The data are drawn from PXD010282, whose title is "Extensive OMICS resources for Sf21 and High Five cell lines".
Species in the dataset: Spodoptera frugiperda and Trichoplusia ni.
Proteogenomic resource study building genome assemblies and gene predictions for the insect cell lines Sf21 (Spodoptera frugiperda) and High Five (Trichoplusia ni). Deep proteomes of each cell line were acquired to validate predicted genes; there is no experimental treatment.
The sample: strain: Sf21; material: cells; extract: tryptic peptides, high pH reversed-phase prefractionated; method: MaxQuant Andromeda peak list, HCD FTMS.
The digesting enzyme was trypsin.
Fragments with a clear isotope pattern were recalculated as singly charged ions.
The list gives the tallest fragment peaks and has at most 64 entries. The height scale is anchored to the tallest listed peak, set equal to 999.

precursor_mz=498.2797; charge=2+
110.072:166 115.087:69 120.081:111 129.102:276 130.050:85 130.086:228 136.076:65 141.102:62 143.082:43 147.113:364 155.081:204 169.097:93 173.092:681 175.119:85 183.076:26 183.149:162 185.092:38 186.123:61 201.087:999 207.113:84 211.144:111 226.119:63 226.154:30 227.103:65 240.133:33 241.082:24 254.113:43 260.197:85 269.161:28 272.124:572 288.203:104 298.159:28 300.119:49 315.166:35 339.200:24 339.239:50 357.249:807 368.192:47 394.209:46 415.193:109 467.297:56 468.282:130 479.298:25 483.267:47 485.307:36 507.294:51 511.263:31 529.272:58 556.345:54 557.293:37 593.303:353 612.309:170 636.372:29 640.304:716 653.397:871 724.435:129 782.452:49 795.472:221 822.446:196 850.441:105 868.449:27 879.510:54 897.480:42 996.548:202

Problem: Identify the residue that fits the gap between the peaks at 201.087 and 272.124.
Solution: That is a gap of 71.037, so it matches alanine (A) (residue mass 71.037).

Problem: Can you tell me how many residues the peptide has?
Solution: 10 residues.

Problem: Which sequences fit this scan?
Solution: AEAAPAQPLK, 99%

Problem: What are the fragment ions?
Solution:
- b2, 201.087
- y6, 653.397
- y3, 357.249
- a2, 173.092
- b3, 272.124
- y1, 147.113
- y1-H2O, 129.102
- y1-NH3, 130.086
- y8, 795.472
- internal-PL-CO, 183.149
- y4-NH3, 468.282
- y7, 724.435
- internal-PL, 211.144
- internal-AP, 169.097
- y2, 260.197
- internal-AA-CO, 115.087
- internal-QP, 226.119
- internal-AP-CO, 141.102
- y4-H2O, 467.297
- y5, 556.345
- internal-PAQPL, 507.294
- y3-H2O, 339.239
- internal-APAQ, 368.192
- internal-PAQP, 394.209
- internal-AA, 143.082
- b3-H2O, 254.113
- y4, 485.307
- internal-AAP, 240.133
- y6-NH3, 636.372
- b2-H2O, 183.076
- internal-QPL, 339.200